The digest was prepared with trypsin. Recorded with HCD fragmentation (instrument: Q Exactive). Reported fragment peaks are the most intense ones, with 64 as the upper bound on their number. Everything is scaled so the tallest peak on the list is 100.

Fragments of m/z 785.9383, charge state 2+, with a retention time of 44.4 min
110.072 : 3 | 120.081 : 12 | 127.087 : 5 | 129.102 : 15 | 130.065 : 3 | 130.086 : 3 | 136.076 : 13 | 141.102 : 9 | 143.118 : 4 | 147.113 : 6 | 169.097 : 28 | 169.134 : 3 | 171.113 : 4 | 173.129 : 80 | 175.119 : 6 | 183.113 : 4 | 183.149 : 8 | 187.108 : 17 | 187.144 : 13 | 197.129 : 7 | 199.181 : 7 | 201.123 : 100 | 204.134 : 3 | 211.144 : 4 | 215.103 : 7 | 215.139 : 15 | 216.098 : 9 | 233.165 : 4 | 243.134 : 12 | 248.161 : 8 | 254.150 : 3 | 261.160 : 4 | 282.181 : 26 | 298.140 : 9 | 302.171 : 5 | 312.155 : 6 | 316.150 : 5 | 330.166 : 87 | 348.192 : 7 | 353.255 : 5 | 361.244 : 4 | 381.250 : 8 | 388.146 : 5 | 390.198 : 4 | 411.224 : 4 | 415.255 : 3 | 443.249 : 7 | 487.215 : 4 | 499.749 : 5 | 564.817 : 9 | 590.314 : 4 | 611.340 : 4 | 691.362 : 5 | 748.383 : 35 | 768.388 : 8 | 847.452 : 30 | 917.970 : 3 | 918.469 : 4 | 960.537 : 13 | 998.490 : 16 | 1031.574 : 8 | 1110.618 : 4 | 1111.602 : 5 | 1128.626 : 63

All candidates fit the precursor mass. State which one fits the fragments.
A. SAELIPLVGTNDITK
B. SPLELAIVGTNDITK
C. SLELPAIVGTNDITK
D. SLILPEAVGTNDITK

SLELPAIVGTNDITK, listed as C. Matches (b and y ions) = 9 for A, 10 for B, 15 for C and 8 for D.

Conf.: 99%
Annotation: 201.123 -> b2, 330.166 -> b3, 173.129 -> a2, 1128.626 -> y11, 748.383 -> y7, 847.452 -> y8, 169.097 -> int(PA), 282.181 -> int(LPA), 215.139 -> int(IT), 129.102 -> y1-H2O, 187.144 -> int(IT-CO), 960.537 -> y9, 243.134 -> int(LE), 216.098 -> int(TN), 564.817 -> y11++, 141.102 -> int(PA-CO), 381.250 -> int(PAIV), 1031.574 -> y10, 183.149 -> int(LP-CO), 248.161 -> y2, 197.129 -> int(IT-H2O), 443.249 -> b4, 147.113 -> y1, 312.155 -> b3-H2O, 1111.602 -> y11-NH3, 691.362 -> y6, 302.171 -> a3, 388.146 -> int(GTND), 211.144 -> int(LP), 1110.618 -> y11-H2O, 590.314 -> y5, 183.113 -> b2-H2O, 361.244 -> y3, 411.224 -> int(ELPA), 611.340 -> b6, 415.255 -> a4, 130.086 -> y1-NH3